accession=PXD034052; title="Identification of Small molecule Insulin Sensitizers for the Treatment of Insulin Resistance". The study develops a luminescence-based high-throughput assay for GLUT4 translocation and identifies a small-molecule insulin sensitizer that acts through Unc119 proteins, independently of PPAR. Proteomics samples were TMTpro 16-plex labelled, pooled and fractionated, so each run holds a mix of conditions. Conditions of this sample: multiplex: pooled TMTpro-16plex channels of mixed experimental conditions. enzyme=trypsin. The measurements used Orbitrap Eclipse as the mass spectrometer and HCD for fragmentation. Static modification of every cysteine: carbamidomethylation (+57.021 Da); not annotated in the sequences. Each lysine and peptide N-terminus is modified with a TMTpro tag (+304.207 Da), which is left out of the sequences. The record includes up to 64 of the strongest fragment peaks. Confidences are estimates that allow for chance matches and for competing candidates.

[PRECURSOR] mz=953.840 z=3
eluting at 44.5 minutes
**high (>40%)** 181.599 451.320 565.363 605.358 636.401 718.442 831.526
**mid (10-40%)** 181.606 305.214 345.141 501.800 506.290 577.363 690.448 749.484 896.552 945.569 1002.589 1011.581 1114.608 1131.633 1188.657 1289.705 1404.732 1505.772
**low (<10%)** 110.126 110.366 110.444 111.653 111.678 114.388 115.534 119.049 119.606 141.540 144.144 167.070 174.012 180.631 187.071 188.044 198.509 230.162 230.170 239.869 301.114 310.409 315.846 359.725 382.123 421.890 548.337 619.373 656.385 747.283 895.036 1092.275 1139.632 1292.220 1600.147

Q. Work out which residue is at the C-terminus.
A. Lysine, i.e. K.

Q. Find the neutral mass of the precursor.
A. 2858.498 Da; that is (m/z − 1.00728) times 3.

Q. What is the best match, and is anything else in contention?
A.
- SGGVILNGEGTDTNTQDFLANK (confidence 0.99)

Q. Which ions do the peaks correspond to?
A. internal GE (187.071), internal NGE (301.114), whole tag (305.214), internal TQD (345.141), y1 (451.320), b3 (506.290), y2-NH3 (548.337), y2 (565.363), a4 (577.363), b4 (605.358), y3-NH3 (619.373), y3 (636.401), a5 (690.448), b5 (718.442), y4 (749.484), b6 (831.526), y5 (896.552), b7 (945.569), b8 (1002.589), y6 (1011.581), b9-NH3 (1114.608), b9 (1131.633), y7 (1139.632), b10 (1188.657), b11 (1289.705), b12 (1404.732), b13 (1505.772)